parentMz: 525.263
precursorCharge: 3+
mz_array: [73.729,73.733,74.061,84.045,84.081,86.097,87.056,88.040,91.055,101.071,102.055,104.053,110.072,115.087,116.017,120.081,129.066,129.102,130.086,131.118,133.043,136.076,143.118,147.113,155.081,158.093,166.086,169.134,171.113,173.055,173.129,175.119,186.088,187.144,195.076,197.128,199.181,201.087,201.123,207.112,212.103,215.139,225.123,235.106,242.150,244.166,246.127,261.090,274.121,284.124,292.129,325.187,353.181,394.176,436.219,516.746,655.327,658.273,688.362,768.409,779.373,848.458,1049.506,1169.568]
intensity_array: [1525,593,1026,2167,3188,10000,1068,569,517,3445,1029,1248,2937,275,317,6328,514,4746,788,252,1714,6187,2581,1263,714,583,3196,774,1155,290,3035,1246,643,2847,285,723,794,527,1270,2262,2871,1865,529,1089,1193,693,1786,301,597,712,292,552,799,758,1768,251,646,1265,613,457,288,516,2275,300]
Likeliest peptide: YAGINATDINHTAGR (confidence 0.90)
Theoretical neutral mass: 1572.7645 Da | Intensity explained: 31% | Cleavages seen: 6 of 14 | Protein's organism: Nematostella vectensis | Precursor neutral mass: 1572.767 Da
Explained peaks: immonium T 74.061; immonium L/I 86.097; immonium N 87.056; immonium D 88.040; immonium H 110.072; immonium Y 136.076; y1-NH3 158.093; y1 175.119; a2 207.112; b2 235.106; int(AGI) 242.150; b3-H2O 274.121; b3 292.129; y6 655.327; y7 768.409; y11 1169.568

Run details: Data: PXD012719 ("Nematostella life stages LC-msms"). Derived from Nematostella vectensis. Protease used: trypsin. Spectrometer: Q Exactive. Fragment m/z values are singly charged equivalents where a charge could be assigned, and as recorded otherwise.